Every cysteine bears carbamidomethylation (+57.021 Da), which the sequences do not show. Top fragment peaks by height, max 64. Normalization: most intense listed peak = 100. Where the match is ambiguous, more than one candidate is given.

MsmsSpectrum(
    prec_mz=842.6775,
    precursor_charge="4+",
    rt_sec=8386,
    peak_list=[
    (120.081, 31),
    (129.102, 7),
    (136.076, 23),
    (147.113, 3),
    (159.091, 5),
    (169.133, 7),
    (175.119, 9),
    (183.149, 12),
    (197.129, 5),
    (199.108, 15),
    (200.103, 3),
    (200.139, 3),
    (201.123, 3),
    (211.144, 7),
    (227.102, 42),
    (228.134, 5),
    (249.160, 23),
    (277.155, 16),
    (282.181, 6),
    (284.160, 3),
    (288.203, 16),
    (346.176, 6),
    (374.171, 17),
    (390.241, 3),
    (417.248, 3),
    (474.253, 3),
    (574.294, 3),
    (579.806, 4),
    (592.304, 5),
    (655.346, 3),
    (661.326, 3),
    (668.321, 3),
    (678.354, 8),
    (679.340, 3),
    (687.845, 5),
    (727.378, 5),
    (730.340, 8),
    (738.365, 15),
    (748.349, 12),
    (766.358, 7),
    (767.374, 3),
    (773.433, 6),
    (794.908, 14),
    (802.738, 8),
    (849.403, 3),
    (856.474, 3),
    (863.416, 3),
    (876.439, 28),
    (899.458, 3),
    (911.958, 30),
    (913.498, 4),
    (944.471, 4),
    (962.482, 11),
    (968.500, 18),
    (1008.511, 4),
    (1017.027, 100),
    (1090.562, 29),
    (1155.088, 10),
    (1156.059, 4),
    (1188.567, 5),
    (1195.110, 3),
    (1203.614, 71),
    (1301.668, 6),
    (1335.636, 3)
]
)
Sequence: YILSDSSPVPEFPLAYLTSENRDVWAELR 99%
PTMs: none | Theoretical neutral mass: 3366.6772 Da | Bonds covered: 20 of 28 | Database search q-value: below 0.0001 | Protein match: Carnitine O-palmitoyltransferase 2, mitochondrial (Cpt2, P52825) | Residues: 275-303 | Taxon: Mus musculus | Observed mass: 3366.681 Da | Order not fixed by the main ion series: Y1-I2, S4-D5, S19-E20, N21-D23, V24-A26
Peak labels:
y1: 175.119
y2: 288.203
y3: 417.248
y6: 773.433
y9++: 579.806
y11++: 687.845
y12++: 738.365
y13++: 794.908
y14++: 876.439
y15++: 911.958
y16++: 968.500
y17++: 1017.027
y17+++: 678.354
y18++: 1090.562
y18+++: 727.378
y19++: 1155.088
y20++: 1203.614
y20+++: 802.738
y22++: 1301.668
b2: 277.155
b3: 390.241
b5: 592.304
b7: 766.358
b8: 863.416
b9: 962.482
b11: 1188.567
b12: 1335.636
y17-NH3++: 1008.511
b5-H2O: 574.294
b6-H2O: 661.326
b7-H2O: 748.349
b9-H2O: 944.471
a2: 249.160
PV-CO internal: 169.133
PL-CO internal: 183.149
PV internal: 197.129
PE-CO internal: 199.108
LS internal: 201.123
PL internal: 211.144
PE internal: 227.102
PLA internal: 282.181
SPV internal: 284.160
PEF internal: 374.171
PEFPLA internal: 655.346
imm F: 120.081
imm Y: 136.076
imm W: 159.091

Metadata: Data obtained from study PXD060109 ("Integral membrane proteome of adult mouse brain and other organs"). This sample is of Mus musculus origin. Recorded for this sample: genotype: wild type; material: heart; extract: integral membrane fraction (carbonate-extracted); time: adult. The proteins were cleaved with trypsin.